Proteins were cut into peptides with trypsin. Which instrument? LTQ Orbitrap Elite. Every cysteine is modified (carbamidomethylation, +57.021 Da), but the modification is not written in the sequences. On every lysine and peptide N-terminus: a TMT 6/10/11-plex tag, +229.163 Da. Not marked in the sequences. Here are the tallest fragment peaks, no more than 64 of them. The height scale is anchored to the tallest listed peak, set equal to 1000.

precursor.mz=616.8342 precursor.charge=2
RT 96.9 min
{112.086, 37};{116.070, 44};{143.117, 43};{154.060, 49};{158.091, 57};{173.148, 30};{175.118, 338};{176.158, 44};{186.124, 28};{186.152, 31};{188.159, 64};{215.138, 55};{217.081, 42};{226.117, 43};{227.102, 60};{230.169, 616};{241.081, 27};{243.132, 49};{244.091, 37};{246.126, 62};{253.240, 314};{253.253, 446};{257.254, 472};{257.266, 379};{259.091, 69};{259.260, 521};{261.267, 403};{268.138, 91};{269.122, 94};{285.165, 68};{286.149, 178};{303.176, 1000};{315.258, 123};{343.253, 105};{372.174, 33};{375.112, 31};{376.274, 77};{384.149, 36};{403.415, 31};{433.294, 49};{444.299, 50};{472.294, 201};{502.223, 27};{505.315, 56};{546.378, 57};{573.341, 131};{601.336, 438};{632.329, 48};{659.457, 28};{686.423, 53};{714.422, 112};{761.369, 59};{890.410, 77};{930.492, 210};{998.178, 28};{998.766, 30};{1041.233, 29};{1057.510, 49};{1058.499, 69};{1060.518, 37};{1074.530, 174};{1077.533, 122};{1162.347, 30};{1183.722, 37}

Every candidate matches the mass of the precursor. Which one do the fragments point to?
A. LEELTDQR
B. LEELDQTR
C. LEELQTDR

Choice A, LEELTDQR. Series b and y, matched ions: 10 for A, 8 for B and 8 for C.

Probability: 99%
Fragment matches: imm. R-NH3 = 112.086, y1-NH3 = 158.091, y1 = 175.118, tag ion = 230.169, y2-H2O = 285.165, y2-NH3 = 286.149, y2 = 303.176, a1 = 315.258, b1 = 343.253, int EEL = 372.174, a2 = 444.299, b2 = 472.294, y4-NH3 = 502.223, a3 = 573.341, b3 = 601.336, y5 = 632.329, a4 = 686.423, b4 = 714.422, y6 = 761.369, y7 = 890.410, b6 = 930.492